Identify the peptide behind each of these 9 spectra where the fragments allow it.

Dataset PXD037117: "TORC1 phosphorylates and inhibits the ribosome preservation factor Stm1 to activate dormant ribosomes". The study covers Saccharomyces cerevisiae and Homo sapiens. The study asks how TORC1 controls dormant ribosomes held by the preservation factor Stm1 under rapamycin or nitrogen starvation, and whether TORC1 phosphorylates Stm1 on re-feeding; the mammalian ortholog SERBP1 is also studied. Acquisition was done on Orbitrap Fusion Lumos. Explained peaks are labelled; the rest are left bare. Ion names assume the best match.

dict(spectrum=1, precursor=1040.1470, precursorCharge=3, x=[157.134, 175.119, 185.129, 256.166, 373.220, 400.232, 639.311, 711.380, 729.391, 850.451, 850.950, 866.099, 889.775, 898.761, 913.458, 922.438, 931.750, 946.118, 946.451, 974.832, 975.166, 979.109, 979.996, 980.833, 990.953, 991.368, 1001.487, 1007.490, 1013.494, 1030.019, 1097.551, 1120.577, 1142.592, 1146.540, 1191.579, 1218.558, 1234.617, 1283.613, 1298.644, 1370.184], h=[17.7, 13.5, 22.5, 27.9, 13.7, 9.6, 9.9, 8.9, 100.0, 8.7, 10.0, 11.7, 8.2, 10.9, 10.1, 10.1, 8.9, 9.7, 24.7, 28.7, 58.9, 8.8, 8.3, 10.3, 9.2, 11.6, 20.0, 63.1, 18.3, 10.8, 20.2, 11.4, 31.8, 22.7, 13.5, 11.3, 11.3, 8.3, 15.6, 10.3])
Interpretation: unidentified

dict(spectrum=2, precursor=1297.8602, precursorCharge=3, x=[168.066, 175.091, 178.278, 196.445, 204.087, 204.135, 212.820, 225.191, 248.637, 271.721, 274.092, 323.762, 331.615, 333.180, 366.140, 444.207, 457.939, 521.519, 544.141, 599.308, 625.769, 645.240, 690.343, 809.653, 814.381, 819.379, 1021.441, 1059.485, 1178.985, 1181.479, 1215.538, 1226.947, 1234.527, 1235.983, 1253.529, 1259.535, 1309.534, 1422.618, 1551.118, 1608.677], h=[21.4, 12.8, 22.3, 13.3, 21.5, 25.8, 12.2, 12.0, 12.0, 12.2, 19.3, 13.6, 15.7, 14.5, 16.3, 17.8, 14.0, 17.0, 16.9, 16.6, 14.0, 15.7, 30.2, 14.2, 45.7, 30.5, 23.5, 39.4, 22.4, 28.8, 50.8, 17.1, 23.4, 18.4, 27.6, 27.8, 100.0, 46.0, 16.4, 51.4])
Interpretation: unknown

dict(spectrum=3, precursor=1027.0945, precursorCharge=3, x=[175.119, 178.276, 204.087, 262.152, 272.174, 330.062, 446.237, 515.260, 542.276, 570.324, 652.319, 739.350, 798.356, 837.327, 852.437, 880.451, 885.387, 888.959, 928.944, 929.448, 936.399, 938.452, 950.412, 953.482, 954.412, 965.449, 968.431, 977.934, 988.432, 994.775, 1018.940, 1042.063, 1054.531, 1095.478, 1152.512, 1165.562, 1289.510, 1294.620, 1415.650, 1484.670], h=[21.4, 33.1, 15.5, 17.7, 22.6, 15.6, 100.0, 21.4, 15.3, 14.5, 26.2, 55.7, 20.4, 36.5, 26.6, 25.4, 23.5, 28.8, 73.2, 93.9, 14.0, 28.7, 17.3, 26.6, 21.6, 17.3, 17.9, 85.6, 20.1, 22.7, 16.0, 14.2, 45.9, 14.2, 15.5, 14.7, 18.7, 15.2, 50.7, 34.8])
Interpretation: unassigned

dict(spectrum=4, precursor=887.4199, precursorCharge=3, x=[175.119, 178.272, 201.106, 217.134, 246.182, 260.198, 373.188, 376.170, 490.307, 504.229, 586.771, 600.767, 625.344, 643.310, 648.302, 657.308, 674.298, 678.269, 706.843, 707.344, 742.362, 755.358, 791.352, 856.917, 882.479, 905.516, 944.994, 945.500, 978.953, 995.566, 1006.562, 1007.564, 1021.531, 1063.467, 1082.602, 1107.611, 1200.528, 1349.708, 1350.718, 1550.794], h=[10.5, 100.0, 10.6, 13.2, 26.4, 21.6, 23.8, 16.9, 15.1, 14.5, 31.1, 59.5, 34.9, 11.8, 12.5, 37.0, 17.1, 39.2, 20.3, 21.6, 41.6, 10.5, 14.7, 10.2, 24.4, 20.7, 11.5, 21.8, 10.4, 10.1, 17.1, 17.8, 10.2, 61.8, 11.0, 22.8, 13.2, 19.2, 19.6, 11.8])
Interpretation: no reliable match

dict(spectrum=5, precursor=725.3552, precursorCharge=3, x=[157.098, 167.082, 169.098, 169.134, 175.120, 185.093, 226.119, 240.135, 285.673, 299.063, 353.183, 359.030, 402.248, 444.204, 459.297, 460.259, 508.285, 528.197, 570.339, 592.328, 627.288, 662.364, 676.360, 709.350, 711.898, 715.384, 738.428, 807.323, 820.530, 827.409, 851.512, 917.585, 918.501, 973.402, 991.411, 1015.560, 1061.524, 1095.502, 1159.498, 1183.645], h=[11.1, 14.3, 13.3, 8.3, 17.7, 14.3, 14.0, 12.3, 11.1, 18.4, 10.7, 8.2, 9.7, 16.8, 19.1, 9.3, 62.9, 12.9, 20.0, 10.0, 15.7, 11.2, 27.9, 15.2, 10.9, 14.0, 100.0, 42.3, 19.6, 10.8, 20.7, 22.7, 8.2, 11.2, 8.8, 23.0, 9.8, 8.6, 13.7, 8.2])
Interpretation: unassigned

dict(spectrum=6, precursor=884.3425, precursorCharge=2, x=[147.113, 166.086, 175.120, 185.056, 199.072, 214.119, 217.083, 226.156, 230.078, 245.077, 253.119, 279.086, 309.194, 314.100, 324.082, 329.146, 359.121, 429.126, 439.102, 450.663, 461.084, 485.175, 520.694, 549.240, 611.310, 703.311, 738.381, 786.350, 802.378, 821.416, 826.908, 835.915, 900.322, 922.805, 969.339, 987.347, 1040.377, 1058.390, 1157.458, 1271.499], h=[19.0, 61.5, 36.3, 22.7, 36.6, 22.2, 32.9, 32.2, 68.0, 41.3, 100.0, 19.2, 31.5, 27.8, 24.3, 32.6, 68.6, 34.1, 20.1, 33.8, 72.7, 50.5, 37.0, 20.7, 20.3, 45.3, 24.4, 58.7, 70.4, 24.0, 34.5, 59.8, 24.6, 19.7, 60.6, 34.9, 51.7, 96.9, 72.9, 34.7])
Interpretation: no reliable match

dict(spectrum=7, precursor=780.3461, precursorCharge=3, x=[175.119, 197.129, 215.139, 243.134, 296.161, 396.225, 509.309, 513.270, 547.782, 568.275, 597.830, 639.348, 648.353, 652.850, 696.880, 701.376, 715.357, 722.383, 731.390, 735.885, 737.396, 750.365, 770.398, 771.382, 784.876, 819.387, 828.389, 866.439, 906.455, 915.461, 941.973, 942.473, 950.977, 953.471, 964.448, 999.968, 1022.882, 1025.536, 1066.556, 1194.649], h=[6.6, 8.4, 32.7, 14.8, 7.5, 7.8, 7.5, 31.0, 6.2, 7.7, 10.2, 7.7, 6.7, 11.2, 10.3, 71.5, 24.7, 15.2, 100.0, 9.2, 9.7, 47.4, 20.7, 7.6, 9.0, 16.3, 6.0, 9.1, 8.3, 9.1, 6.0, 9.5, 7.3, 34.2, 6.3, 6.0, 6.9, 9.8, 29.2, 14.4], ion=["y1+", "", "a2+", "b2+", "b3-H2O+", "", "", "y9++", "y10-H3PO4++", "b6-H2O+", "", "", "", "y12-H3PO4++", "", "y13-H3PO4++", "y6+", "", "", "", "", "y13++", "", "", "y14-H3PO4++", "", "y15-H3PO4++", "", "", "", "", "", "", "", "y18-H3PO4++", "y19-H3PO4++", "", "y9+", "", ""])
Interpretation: ELAGNTSS(ph)PPLS(ph)PGRPSPMQR, 98%

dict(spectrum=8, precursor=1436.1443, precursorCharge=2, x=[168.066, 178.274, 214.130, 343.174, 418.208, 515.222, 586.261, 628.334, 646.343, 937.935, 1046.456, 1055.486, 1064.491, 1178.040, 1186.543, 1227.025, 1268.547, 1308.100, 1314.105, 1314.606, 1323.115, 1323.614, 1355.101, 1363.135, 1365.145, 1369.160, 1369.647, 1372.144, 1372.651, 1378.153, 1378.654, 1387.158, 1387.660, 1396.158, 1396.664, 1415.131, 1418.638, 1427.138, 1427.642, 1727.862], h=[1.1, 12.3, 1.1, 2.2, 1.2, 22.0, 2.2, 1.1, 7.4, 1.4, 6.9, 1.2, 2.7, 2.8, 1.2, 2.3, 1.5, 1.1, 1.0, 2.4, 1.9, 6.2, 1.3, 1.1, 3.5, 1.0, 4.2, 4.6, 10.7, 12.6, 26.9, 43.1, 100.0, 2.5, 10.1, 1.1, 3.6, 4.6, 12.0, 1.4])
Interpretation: unidentified

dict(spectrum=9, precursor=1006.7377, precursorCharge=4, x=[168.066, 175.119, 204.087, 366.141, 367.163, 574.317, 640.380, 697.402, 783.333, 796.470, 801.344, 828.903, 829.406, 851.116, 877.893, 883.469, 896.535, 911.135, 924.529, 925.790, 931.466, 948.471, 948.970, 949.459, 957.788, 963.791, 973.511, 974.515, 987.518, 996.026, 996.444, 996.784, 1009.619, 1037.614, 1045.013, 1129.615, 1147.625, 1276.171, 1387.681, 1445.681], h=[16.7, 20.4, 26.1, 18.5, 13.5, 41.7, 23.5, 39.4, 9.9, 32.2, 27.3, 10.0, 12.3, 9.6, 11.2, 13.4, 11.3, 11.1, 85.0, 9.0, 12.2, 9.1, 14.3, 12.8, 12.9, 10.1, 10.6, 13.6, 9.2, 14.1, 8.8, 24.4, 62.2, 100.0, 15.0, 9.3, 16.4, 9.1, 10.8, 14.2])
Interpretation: unassigned